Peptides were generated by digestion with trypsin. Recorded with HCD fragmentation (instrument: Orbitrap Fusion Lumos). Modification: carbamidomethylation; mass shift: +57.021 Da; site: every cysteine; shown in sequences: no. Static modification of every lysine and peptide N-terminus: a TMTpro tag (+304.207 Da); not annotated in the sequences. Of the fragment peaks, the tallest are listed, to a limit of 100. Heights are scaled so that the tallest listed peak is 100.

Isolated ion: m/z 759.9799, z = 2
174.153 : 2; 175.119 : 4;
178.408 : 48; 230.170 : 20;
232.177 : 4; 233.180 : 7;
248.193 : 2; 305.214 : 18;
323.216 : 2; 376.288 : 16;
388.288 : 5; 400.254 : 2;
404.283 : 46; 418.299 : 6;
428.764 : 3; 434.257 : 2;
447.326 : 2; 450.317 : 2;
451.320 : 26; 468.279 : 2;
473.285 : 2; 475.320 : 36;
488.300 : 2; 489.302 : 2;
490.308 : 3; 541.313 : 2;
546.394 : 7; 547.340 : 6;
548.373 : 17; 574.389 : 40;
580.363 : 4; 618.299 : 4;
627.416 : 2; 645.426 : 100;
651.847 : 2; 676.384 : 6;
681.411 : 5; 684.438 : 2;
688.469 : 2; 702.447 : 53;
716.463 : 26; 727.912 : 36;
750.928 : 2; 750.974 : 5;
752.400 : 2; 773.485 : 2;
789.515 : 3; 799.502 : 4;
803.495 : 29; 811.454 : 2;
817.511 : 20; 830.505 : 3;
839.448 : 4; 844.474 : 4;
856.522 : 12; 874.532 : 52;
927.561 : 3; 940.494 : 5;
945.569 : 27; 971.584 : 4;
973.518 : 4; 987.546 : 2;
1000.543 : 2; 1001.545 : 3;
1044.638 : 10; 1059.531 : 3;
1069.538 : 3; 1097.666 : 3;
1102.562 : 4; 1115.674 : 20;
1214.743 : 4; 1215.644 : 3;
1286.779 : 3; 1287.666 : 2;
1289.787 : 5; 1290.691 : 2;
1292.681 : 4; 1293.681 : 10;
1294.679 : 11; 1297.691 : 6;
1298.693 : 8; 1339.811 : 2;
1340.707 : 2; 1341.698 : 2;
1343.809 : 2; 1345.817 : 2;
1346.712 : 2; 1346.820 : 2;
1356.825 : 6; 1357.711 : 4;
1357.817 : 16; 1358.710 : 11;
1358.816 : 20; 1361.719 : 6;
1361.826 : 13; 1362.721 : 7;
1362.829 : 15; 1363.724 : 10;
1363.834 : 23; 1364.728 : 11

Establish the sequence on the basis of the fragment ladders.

The precursor's neutral mass is 1517.945 Da, given m/z 759.9799 and charge 2+.

The y ions, taken from the C-terminus, build up from water plus a proton (19.018):
y1 451.320: +432.302 = K(+304.21)
y2 548.373: +97.053 = P
y4 702.447: +154.074 = a gap, perhaps G + P
y5 803.495: +101.048 = T
y7 945.569: +142.074 = possibly A + A
y8 1044.638: +99.069 = V
y9 1115.674: +71.036 = A
Spacing between the final y ion and MH+: 403.28 = V with the terminal +304.21

b series read N-terminus first; origin at a proton (1.007):
b1 404.283: +403.276 = V with the terminal +304.21
b2 475.320: +71.037 = A
b3 574.389: +99.069 = V
b4 645.426: +71.037 = A
b5 716.463: +71.037 = A
b6 817.511: +101.048 = T
b7 874.532: +57.021 = G
b8 971.584: +97.052 = P
Beyond the last b ion, up to the whole peptide (MH+, less water): 529.36 = a gap, perhaps K(+304.21) + P

The assignment is VAVAATGPPK, and calculation gives its mass as 1517.943 Da.

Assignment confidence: 0.99
Matched peaks:
305.214 intact tag
376.288 a1
404.283 b1
428.764 y6-H2O++
447.326 a2
451.320 y1
473.285 y7++
475.320 b2
546.394 a3
548.373 y2
574.389 b3
627.416 b4-H2O
645.426 b4
684.438 y4-H2O
688.469 a5
702.447 y4
716.463 b5
750.974 precursor-H2O++
789.515 a6
799.502 b6-H2O
803.495 y5
817.511 b6
856.522 b7-H2O
874.532 b7
927.561 y7-H2O
945.569 y7
971.584 b8
1044.638 y8
1097.666 y9-H2O
1115.674 y9
Likely interfering peptide: LEEYTEK, charge 2, m/z 760.43; its peaks: b2 547.340, y2 580.363, b3 676.384, y3 681.411, b4 839.448, y4 844.474, b5 940.494, y5 973.518, b6 1069.538, y6 1102.562